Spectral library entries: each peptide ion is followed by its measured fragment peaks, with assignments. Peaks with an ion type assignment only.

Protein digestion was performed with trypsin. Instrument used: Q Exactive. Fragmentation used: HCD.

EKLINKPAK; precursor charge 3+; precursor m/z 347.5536
74.061=5 <y1++>
84.045=17 <imm(E-H2O)>
84.081=51 <imm(K-NH3)>
86.097=56 <imm(L/I)>
87.056=6 <imm(N)>
102.056=12 <a1>
129.102=100 <y1-H2O>
130.087=19 <y1-NH3>
141.102=6 <internal PA-CO>
147.113=34 <y1>
158.105=14 <y3++>
169.097=10 <internal PA>
199.180=13 <internal LI-CO>
200.139=3 <y2-H2O>
218.150=15 <y2>
227.175=5 <internal LI>
240.134=24 <b2-H2O>
243.146=5 <internal NK>
297.191=5 <y3-H2O>
315.203=51 <y3>
335.716=5 <y6++>
341.550=45 <p-H2O+++>
353.218=28 <b3-H2O>
371.228=5 <b3>
392.258=8 <y7++>
443.297=5 <y4>
447.772=4 <b8++>
466.302=10 <b4-H2O>
557.343=12 <y5>
670.425=6 <y6>
Confidence: firm, 99%

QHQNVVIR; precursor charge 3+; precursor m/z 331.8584
72.082=100 <imm(V)>
84.045=15 <imm(Q-NH3)>
86.097=57 <imm(L/I)>
87.056=5 <imm(N)>
101.072=7 <a1>
110.072=7 <imm(H)>
112.088=5 <imm(R-NH3)>
158.092=10 <y1-NH3>
175.119=62 <y1>
248.115=5 <b2-H2O>
249.098=12 <b2-NH3>
266.125=6 <b2>
271.177=6 <y2-NH3>
288.203=46 <y2>
377.160=6 <b3-NH3>
387.272=48 <y3>
490.217=7 <b4-H2O>
491.201=10 <b4-NH3>
508.224=8 <b4>
Confidence: firm, 99%

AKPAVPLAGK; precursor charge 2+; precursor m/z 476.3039
70.066=15 <imm(P)>
72.082=21 <imm(V)>
84.082=6 <imm(K-NH3)>
86.097=9 <imm(L/I)>
129.103=100 <y1-H2O>
141.103=3 <internal PA-CO>
147.113=3 <y1>
169.097=10 <internal PA>
183.113=2 <b2-NH3>
200.140=20 <b2>
204.134=3 <y2>
258.146=2 <y3-NH3>
268.166=7 <internal PAV>
275.171=5 <y3>
282.182=2 <internal PLA>
376.737=48 <y8++>
440.786=2 <y9++>
467.303=1 <b5>
485.309=30 <y5>
549.338=4 <internal PAVPLA>
584.375=7 <y6>
655.412=5 <y7>
752.467=51 <y8>
Confidence: firm, 99%

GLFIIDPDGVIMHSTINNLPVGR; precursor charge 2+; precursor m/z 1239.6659
318.181=51 <b3>
342.203=3 <internal IID>
369.175=4 <internal PDGV>
403.271=12 <a4>
428.262=33 <y4>
431.266=34 <b4>
482.261=3 <internal PDGVI>
489.271=6 <internal FIID>
516.356=5 <a5>
541.347=6 <y5>
544.349=10 <b5>
655.392=4 <y6>
659.378=9 <b6>
769.431=12 <y7>
804.439=11 <y15++>
871.460=3 <b8>
882.521=3 <y8>
901.475=5 <y17-H2O++>
901.968=8 <y17-NH3++>
910.478=100 <y17++>
967.991=12 <y18++>
983.568=8 <y9>
1024.535=10 <y19++>
1027.546=8 <b10>
1070.594=19 <y10>
1081.074=7 <y20++>
1140.631=3 <b11>
1154.606=6 <y21++>
1207.655=21 <y11>
1230.661=8 <p-H2O++>
1231.153=18 <p-NH3++>
1338.694=21 <y12>
1408.722=5 <b13>
1451.777=19 <y13>
1607.872=19 <y15>
1802.931=3 <y17-NH3>
1819.949=48 <y17>
1934.979=26 <y18>
2048.078=9 <y19>
Confidence: firm, 99%